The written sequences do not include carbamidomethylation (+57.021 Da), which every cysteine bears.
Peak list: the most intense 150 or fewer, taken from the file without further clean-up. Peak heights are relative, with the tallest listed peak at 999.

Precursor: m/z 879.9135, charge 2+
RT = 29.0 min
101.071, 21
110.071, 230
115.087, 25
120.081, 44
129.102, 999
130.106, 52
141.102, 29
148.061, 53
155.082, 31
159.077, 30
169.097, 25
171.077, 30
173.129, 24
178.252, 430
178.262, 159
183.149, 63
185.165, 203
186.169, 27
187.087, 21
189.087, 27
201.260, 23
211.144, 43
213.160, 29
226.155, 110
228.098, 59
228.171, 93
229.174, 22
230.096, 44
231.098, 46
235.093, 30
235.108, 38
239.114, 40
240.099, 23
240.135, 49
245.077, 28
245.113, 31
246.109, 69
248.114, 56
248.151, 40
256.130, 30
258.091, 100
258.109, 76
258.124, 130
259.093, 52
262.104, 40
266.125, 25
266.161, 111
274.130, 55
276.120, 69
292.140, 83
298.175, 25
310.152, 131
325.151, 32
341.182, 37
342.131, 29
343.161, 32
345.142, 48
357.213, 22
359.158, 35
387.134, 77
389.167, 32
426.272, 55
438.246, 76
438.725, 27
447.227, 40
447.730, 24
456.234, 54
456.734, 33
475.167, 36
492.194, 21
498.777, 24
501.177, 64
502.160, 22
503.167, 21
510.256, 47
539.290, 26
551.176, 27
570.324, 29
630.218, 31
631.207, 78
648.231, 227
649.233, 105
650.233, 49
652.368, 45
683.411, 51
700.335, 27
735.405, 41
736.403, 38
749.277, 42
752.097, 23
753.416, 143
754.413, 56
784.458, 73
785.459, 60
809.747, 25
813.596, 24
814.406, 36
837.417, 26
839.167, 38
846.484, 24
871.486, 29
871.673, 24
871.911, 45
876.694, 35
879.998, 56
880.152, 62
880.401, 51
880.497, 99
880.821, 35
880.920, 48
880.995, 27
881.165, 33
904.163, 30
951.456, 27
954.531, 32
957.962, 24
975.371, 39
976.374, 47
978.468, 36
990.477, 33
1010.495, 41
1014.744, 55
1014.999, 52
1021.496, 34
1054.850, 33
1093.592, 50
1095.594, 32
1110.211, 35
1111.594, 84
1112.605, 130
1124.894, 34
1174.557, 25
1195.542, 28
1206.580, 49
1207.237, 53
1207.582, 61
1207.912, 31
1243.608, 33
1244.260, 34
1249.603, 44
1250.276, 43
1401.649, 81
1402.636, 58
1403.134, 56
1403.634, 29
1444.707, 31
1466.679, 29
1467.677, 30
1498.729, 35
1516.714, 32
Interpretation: SASLPKVTPETPCENE
Conf.: strong
PTMs: only the fixed ones
Chemical formula: C73H119N19O29S
Theoretical neutral mass: 1757.8142 Da
Share of listed intensity explained: 15%
Bond coverage: 9 of 15
Protein's organism: Homo sapiens
Observed mass: 1757.812 Da
Stretches of unproven order: S1-A2, L4-V7, P9-E10, C13-E14
Fragment assignments:
  148.061 y1
  159.077 b2
  228.098 b3-H2O
  245.077 y2-NH3
  246.109 b3
  262.104 y2
  341.182 b4-H2O
  551.176 y4
  630.218 y5-H2O
  631.207 y5-NH3
  648.231 y5
  649.233 y5 iso1
  650.233 y5 iso2
  683.411 b7
  749.277 y6
  784.458 b8
  785.459 b8 iso1
  975.371 y8
  976.374 y8 iso1
  1093.592 b11-H2O
  1111.594 b11

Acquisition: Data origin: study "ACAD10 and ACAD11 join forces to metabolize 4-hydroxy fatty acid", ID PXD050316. The specimen is from Homo sapiens. Digest: Glu-C. Spectra were acquired by HCD fragmentation; the instrument was Orbitrap Fusion Lumos.